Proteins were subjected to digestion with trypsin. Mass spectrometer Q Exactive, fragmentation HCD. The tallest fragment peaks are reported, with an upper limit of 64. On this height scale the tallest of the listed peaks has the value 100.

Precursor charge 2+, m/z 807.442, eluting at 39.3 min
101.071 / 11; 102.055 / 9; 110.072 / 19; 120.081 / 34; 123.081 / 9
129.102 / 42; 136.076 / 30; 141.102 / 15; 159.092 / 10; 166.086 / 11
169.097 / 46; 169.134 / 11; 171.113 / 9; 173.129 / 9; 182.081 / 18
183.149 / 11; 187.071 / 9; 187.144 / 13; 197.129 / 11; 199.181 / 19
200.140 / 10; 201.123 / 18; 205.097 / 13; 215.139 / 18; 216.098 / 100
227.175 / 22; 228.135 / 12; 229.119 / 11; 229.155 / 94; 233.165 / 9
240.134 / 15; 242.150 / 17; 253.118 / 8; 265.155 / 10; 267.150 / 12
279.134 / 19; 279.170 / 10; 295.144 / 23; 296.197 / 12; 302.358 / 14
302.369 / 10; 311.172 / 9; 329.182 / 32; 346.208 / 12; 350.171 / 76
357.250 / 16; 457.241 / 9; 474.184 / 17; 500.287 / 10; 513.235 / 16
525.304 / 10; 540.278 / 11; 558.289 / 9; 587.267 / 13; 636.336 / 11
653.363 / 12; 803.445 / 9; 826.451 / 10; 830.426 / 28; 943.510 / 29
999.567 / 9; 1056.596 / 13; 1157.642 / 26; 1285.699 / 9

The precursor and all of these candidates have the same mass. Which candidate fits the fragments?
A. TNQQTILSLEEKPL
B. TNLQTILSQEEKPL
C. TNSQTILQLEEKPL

B

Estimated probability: 0.99
Assignments:
101.071  imm. Q
102.055  imm. E
216.098  b2+
229.155  y2+
311.172  b3-H2O+
329.182  b3+
357.250  y3+
457.241  b4+
474.184  SQEE internal
540.278  b5-H2O+
558.289  b5+
653.363  b6-H2O+
830.426  y7+
943.510  y8+
1056.596  y9+
1157.642  y10+
1285.699  y11+